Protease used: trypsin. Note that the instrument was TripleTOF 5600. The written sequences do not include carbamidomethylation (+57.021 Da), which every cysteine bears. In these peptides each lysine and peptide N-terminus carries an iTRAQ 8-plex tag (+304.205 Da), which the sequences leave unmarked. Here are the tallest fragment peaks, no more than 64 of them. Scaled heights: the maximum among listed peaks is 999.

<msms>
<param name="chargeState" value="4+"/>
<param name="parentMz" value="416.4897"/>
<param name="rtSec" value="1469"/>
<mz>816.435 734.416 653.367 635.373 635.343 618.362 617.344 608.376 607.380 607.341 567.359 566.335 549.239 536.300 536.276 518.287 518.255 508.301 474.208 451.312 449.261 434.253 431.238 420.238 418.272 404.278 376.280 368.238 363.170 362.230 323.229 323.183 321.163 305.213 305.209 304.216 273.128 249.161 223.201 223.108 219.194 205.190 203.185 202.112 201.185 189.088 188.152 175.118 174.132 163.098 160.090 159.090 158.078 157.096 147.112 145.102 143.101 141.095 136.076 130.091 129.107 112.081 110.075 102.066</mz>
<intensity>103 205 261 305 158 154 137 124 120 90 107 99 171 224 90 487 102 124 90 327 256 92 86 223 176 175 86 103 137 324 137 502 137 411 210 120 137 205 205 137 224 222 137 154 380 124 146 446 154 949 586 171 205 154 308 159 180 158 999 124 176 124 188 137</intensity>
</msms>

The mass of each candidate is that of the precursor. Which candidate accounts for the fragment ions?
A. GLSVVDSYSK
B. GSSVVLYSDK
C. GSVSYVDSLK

GSSVVLYSDK, option B.

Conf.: 99%
Interpreted peaks:
451.312: y1
566.335: y2
653.367: y3
816.435: y4
362.230: b1
449.261: b2
536.300: b3
635.373: b4
734.416: b5
518.287: b3-H2O
617.344: b4-H2O
508.301: a3
136.076: immonium Y
305.209: whole tag